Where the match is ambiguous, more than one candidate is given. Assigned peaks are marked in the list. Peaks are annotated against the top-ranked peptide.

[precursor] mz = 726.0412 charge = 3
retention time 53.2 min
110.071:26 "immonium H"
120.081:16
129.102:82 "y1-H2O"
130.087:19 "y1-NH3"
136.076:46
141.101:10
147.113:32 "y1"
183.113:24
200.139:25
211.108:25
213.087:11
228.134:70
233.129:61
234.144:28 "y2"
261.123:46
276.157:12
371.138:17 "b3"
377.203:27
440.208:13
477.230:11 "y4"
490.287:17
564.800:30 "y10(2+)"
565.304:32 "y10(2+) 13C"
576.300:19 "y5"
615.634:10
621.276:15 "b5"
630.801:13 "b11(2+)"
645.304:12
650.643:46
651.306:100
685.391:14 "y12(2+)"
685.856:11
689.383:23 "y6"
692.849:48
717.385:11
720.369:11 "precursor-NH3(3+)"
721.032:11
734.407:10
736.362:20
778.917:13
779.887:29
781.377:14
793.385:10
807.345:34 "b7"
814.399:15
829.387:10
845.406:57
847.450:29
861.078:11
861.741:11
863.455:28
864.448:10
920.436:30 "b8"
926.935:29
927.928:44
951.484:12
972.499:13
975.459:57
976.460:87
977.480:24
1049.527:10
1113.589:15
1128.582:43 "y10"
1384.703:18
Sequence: C(cam)N(-nh3)ILHADIKPDNILVNESK
Confidence: 70%
Neutral mass: 2175.102 Da

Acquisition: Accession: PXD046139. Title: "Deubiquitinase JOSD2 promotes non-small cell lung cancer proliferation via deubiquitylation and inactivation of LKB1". The sample was obtained from Homo sapiens. The sample: material: cell lysate affinity pull-down. Enzyme used for proteolysis: trypsin. MS instrument: Q Exactive Plus | fragmentation: HCD.